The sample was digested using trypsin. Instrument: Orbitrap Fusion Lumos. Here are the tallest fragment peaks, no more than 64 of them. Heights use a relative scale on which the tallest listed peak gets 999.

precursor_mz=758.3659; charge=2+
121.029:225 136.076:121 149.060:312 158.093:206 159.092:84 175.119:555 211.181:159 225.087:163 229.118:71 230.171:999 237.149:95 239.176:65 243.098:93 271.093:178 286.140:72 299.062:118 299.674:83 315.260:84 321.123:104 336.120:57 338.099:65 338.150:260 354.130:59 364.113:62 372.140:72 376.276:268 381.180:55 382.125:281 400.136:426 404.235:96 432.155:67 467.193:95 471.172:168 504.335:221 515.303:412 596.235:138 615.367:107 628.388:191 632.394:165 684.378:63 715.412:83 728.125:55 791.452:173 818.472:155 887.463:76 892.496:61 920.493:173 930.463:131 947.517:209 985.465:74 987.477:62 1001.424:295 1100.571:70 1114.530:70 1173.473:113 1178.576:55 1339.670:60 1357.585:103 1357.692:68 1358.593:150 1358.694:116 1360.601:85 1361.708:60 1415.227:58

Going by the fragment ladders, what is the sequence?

Precursor record: m/z 758.3659 | charge 2+ | neutral mass 1514.717 Da.

y ladder, read from the C-terminal end, beginning with water plus a proton (19.018):
y1 175.119: +156.101 = R
y2 338.150: +163.031 = M(+31.99)
y3 467.193: +129.043 = E
y4 596.235: +129.042 = E
y 1001.424: +405.189 = a stretch that the mass alone does not identify
y 1173.473: +172.049 = a gap consistent with D + G
What is left from the last y ion to MH+: 342.25 = L/I with the terminal +229.16

The b ladder begins at 1.007 (a proton) and is read from the N-terminus:
b 515.303: +514.296 = a gap consistent with E + R, or V + W, after taking off the terminal +229.16
b 628.388: +113.085 = L/I
b 791.452: +163.064 = Y
b 920.493: +129.041 = E
b 1178.576: +258.083 = a gap consistent with E + E
Spacing between the final b ion and MH+ minus water: 319.14 = a stretch that the mass alone does not identify

Partial sequence: [TMT6plex]-L[gap 172.049]LYEEEM[Dioxidation]R. L = Leu or Ile.

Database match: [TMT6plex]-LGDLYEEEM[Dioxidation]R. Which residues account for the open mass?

- GD: calculated 172.048, observed 172.049
The peptide's calculated mass is 1514.713 Da.

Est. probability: 90%
Matched peaks:
tag ion	230.171
y1	175.119
b3	515.303
y7	1001.424
y2	338.150
y1-NH3	158.093
b4	628.388
b6	920.493
b5	791.452
y4	596.235
immonium Y	136.076
y9	1173.473
y2-NH3	321.123
y3	467.193
a1	315.260
int. GDL	286.140
a6	892.496
b8	1178.576